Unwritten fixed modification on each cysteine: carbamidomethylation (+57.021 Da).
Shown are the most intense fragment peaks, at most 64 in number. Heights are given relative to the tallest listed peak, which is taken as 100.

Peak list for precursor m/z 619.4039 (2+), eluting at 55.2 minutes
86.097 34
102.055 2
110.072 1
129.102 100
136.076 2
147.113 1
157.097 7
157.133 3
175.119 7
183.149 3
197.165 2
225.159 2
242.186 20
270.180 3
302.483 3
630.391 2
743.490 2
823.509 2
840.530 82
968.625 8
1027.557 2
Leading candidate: GVLKPLIQLTR, more likely than not, 80%; else GVLKPLLQLTR, less likely, 15%
These differ only by I and L, which have the same mass.
Observed mass: 1236.793 Da
Marked peaks (first sequence): imm. L/I 86.10, a2 129.10, b2 157.10, y1 175.12, a3 242.19, b3 270.18, y5 630.39, y7-17 823.51, y7 840.53, y8 968.63

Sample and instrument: Sampled organism(s): Microbacterium sp. Conditions of this sample: strain: HG3. The protein sample was treated with trypsin for digestion. MS/MS acquired on Q Exactive HF.